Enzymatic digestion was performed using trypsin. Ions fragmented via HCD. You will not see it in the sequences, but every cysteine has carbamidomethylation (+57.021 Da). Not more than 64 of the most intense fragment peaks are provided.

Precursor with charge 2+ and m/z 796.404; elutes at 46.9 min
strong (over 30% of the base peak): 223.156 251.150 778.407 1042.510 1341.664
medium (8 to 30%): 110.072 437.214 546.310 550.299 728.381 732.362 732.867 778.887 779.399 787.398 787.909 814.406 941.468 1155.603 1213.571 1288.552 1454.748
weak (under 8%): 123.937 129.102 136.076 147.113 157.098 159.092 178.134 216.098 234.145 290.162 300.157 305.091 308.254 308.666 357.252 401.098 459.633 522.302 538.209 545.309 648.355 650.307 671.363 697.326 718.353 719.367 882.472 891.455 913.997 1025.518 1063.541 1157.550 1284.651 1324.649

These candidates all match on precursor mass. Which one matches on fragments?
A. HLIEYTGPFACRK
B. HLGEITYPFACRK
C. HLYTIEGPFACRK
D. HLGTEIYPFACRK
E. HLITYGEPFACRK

Answer: B
Tally of matched b and y ions: 6 for A, 12 for B, 6 for C, 8 for D and 6 for E.

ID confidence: firm
Interpreted peaks: 110.072 is imm. H, 129.102 is y1-H2O, 136.076 is imm. Y, 147.113 is y1, 223.156 is a2, 251.150 is b2, 290.162 is b3-H2O, 300.157 is int(LGE), 437.214 is b4, 522.302 is a5, 550.299 is b5, 719.367 is y12-NH3^2+, 778.407 is y6, 787.398 is precursor-H2O^2+, 814.406 is b7, 941.468 is y7, 1042.510 is y8, 1155.603 is y9, 1284.651 is y10, 1324.649 is y11-NH3, 1341.664 is y11, 1454.748 is y12